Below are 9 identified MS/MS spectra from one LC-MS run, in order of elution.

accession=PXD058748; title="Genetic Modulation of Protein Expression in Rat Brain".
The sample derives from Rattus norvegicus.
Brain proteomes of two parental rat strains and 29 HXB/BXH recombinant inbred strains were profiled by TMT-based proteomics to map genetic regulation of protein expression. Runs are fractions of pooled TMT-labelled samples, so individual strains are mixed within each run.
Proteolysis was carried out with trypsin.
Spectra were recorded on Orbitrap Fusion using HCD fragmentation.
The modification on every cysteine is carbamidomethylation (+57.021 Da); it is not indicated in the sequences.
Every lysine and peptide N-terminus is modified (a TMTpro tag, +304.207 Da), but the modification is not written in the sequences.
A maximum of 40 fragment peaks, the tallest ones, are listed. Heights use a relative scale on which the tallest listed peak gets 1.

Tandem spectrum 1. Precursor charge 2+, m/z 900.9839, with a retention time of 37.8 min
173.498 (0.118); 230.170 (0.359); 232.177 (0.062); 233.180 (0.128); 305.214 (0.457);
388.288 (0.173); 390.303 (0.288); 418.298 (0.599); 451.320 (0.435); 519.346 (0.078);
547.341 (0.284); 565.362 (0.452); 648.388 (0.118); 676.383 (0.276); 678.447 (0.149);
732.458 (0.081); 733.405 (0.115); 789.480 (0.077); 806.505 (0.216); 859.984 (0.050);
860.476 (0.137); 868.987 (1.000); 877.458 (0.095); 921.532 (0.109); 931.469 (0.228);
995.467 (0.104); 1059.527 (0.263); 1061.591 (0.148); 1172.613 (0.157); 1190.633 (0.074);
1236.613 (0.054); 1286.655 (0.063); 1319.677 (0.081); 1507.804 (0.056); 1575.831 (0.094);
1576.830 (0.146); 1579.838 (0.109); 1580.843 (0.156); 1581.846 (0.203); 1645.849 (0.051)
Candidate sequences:
1) IEEGM[Oxidation]DQINK, near certain, 99%
Precursor error: -2.9 ppm | Bond coverage: 9 of 9
Identified fragments:
m/z 868.987: precursor-CH4SO++
m/z 418.298: b1
m/z 305.214: tag ion
m/z 565.362: y2
m/z 451.320: y1
m/z 390.303: a1
m/z 547.341: b2
m/z 676.383: b3
m/z 1059.527: b7-CH4SO
m/z 931.469: b6-CH4SO
m/z 806.505: y4
m/z 1172.613: b8-CH4SO
m/z 678.447: y3
m/z 1061.591: y7-CH4SO
m/z 648.388: a3
m/z 733.405: b4
m/z 921.532: y5
m/z 995.467: b6
m/z 1319.677: y9-CH4SO
m/z 519.346: a2
m/z 789.480: y4-NH3
m/z 1190.633: y8-CH4SO
m/z 1286.655: b9-CH4SO
m/z 1236.613: b8

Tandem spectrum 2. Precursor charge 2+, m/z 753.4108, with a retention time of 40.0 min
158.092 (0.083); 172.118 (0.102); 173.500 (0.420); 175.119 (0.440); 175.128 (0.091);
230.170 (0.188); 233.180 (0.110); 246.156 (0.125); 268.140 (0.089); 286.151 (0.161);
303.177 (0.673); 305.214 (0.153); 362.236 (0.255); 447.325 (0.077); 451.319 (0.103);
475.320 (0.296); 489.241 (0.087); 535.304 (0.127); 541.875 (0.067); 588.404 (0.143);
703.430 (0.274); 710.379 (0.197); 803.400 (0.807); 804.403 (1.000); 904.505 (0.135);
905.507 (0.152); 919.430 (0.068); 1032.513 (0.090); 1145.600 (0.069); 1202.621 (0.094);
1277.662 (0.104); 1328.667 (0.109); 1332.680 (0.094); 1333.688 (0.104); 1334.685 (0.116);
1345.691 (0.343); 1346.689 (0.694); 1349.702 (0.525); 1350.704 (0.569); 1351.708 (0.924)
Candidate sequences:
1) GIIDSNIGEQR, very likely, 90%
Precursor error: -6.6 ppm | Bond coverage: 8 of 10
Identified fragments:
m/z 803.400: y7
m/z 303.177: y2
m/z 175.119: y1
m/z 475.320: b2
m/z 703.430: b4
m/z 362.236: b1
m/z 286.151: y2-NH3
m/z 305.214: tag ion
m/z 905.507: b6 M+1
m/z 588.404: b3
m/z 904.505: b6
m/z 489.241: y4
m/z 158.092: y1-NH3
m/z 447.325: a2

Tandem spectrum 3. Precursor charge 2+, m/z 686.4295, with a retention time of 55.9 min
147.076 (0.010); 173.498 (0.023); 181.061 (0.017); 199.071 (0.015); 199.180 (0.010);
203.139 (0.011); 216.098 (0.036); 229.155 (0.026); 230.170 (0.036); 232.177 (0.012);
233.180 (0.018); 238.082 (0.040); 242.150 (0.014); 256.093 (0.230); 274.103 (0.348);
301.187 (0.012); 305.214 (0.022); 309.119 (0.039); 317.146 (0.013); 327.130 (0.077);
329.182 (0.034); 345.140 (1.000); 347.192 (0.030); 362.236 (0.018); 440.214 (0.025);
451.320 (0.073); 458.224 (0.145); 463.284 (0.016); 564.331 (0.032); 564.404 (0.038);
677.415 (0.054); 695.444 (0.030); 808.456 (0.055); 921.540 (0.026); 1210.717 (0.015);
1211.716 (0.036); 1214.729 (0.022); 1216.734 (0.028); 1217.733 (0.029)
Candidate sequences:
1) GTTLMIK, very likely, 90%
Precursor error: -0.6 ppm | Bond coverage: 6 of 6
Identified fragments:
m/z 451.320: y1
m/z 808.456: b5
m/z 677.415: b4
m/z 564.404: y2
m/z 564.331: b3
m/z 695.444: y3
m/z 921.540: b6
m/z 305.214: tag ion
m/z 362.236: b1
m/z 463.284: b2

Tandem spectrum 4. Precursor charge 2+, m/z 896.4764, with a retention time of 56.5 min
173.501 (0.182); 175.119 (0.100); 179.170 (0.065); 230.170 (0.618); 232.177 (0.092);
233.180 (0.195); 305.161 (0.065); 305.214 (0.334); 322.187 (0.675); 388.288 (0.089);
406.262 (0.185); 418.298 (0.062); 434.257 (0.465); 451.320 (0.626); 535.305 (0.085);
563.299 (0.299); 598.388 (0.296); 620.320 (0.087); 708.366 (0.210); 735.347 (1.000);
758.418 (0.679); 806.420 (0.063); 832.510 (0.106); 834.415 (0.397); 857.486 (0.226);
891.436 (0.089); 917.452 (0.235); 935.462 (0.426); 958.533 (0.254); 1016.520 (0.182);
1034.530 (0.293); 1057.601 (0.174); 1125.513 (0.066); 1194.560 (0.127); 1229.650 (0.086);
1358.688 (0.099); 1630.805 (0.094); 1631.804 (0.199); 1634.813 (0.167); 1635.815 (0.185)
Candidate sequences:
1) EEGDVTVCFK, near certain, 99%
Precursor error: +0.7 ppm | Bond coverage: 9 of 9
Identified fragments:
m/z 735.347: b4
m/z 758.418: y3
m/z 451.320: y1
m/z 434.257: b1
m/z 935.462: b6
m/z 834.415: b5
m/z 305.214: tag ion
m/z 563.299: b2
m/z 598.388: y2
m/z 1034.530: b7
m/z 958.533: y5
m/z 917.452: b6-H2O
m/z 857.486: y4
m/z 406.262: a1
m/z 1016.520: b7-H2O
m/z 1057.601: y6
m/z 1194.560: b8
m/z 1358.688: y9
m/z 620.320: b3
m/z 1229.650: y8
m/z 535.305: a2
m/z 806.420: a5

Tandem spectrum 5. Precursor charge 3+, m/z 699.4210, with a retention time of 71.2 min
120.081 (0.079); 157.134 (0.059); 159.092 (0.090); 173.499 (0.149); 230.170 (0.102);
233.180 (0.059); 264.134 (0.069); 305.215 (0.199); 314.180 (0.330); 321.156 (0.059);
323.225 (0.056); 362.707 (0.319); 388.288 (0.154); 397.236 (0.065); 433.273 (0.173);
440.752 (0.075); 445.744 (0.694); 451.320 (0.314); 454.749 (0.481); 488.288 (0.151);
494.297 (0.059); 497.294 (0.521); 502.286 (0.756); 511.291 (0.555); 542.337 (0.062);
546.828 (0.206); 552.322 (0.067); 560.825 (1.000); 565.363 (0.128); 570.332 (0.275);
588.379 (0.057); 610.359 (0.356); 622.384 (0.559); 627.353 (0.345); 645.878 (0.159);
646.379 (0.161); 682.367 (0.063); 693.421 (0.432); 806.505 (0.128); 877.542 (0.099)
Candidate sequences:
1) QHGPPSIVVAIAGNK, near certain, 99%
Precursor error: +0.6 ppm | Bond coverage: 13 of 14
Identified fragments:
m/z 560.825: b8++
m/z 502.286: b7-H2O++
m/z 445.744: b6-H2O++
m/z 622.384: y3
m/z 511.291: b7++
m/z 454.749: b6++
m/z 693.421: y4
m/z 610.359: b9++
m/z 627.353: b3
m/z 314.180: b3++
m/z 362.707: b4++
m/z 451.320: y1
m/z 570.332: b2
m/z 305.215: tag ion
m/z 433.273: b1
m/z 646.379: b10++ M+1
m/z 645.878: b10++
m/z 806.505: y5
m/z 565.363: y2
m/z 877.542: y6
m/z 552.322: b2-H2O
m/z 542.337: a2
m/z 494.297: internal-PPSIV

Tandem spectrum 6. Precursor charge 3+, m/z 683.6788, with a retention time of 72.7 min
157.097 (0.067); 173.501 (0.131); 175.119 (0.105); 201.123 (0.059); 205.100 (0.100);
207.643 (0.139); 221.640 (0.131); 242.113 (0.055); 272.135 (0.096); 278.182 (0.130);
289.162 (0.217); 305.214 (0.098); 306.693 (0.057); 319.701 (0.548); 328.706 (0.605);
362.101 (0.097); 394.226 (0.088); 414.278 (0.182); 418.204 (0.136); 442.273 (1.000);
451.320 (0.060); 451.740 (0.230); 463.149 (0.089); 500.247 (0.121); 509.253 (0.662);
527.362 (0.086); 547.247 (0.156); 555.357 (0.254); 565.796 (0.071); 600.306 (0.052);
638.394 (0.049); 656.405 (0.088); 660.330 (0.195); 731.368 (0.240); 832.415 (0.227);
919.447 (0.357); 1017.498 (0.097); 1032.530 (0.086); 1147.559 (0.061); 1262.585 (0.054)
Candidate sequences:
1) HITMDDLSTALEENR, near certain, 99%
Precursor error: -1.1 ppm | Bond coverage: 14 of 14
Identified fragments:
m/z 442.273: b1
m/z 509.253: b6++
m/z 328.706: b3++
m/z 319.701: b3-H2O++
m/z 919.447: y8
m/z 555.357: b2
m/z 731.368: y6
m/z 451.740: b5++
m/z 832.415: y7
m/z 289.162: y2
m/z 660.330: y5
m/z 414.278: a1
m/z 547.247: y4
m/z 418.204: y3
m/z 221.640: b1++
m/z 278.182: b2++
m/z 500.247: b6-H2O++
m/z 175.119: y1
m/z 305.214: tag ion
m/z 362.101: internal-MDD
m/z 1017.498: b6
m/z 272.135: y2-NH3
m/z 463.149: internal-TMDD
m/z 394.226: b4++
m/z 656.405: b3
m/z 1032.530: y9
m/z 527.362: a2
m/z 565.796: b7++
m/z 1147.559: y10
m/z 201.123: internal-LS
m/z 1262.585: y11
m/z 600.306: b8-H2O++
m/z 638.394: b3-H2O

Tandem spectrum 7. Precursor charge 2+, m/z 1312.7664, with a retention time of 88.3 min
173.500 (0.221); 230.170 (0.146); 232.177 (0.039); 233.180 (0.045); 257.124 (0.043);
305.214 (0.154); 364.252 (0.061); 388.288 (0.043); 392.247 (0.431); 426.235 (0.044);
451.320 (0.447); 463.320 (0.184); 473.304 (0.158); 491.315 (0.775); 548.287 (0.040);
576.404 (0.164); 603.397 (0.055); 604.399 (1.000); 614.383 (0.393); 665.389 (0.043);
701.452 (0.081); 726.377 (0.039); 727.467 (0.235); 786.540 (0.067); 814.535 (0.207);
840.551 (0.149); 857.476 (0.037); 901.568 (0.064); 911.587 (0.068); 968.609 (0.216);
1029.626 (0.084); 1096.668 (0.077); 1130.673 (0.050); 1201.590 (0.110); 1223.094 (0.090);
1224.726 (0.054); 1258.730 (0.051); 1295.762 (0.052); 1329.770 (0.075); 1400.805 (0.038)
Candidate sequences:
1) SVLPISQTQAAQQGALLYK, near certain, 99%
Precursor error: -0.5 ppm | Bond coverage: 18 of 18
Identified fragments:
m/z 604.399: b3
m/z 491.315: b2
m/z 451.320: y1
m/z 392.247: b1
m/z 614.383: y2
m/z 727.467: y3
m/z 968.609: y6
m/z 814.535: b5
m/z 463.320: a2
m/z 576.404: a3
m/z 473.304: b2-H2O
m/z 305.214: tag ion
m/z 840.551: y4
m/z 1029.626: b7
m/z 701.452: b4
m/z 1096.668: y7
m/z 1329.770: b10
m/z 911.587: y5
m/z 786.540: a5
m/z 901.568: b6
m/z 364.252: a1
m/z 1224.726: y8
m/z 1295.762: y9
m/z 1258.730: b9
m/z 1130.673: b8
m/z 426.235: internal-PISQ
m/z 257.124: internal-QQ
m/z 1400.805: b11

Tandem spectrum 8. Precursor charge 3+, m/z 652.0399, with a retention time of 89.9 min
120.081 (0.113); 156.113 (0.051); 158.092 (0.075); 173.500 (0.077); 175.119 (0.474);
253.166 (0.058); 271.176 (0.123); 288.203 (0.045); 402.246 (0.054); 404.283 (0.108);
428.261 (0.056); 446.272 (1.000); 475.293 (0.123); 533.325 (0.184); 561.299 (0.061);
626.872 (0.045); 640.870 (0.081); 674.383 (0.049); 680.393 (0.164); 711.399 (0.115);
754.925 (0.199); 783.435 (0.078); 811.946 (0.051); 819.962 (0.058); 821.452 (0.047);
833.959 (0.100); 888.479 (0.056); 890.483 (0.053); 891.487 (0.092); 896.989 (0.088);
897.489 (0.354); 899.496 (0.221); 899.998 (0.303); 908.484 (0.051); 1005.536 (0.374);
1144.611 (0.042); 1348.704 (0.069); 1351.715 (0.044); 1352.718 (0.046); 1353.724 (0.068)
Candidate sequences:
1) VEFLRPSFIDGTIR, near certain, 99%
Precursor error: -1.5 ppm | Bond coverage: 12 of 13
Identified fragments:
m/z 446.272: y4
m/z 175.119: y1
m/z 1005.536: y9
m/z 754.925: b10++
m/z 533.325: b2
m/z 680.393: b3
m/z 475.293: b5++
m/z 271.176: y2-NH3
m/z 711.399: y12++
m/z 120.081: Imm-F
m/z 404.283: b1
m/z 833.959: b12++
m/z 640.870: b8++
m/z 783.435: b11++
m/z 158.092: y1-NH3
m/z 561.299: y5
m/z 428.261: y4-H2O
m/z 908.484: y8
m/z 674.383: y6
m/z 821.452: y7
m/z 288.203: y2
m/z 1144.611: y10-NH3

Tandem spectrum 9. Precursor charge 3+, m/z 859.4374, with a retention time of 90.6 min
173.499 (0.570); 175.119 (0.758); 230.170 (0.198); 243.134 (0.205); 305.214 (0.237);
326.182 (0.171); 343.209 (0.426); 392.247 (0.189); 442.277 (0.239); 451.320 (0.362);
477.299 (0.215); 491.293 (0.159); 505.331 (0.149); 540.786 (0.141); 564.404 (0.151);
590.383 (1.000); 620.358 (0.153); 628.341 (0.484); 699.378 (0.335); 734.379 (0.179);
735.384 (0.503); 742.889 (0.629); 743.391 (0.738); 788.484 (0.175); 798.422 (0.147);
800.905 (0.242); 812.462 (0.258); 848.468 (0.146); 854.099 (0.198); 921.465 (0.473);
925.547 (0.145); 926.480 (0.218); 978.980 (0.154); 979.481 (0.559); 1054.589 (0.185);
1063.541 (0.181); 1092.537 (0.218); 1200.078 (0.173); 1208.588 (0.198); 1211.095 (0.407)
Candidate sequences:
1) SIDDLEDQLYHQLEQNRR, very likely, 90%
Precursor error: -1.8 ppm | Bond coverage: 8 of 17
Identified fragments:
m/z 175.119: y1
m/z 743.391: y11++ M+1
m/z 742.889: y11++
m/z 735.384: b4
m/z 921.465: y14++
m/z 305.214: tag ion
m/z 926.480: y7-NH3
m/z 1092.537: b7
m/z 392.247: b1
m/z 1063.541: y8-NH3
m/z 734.379: y11-NH3++
m/z 978.980: y15++
m/z 620.358: b3
m/z 505.331: b2
m/z 798.422: y6-NH3
m/z 848.468: b5
m/z 540.786: y8++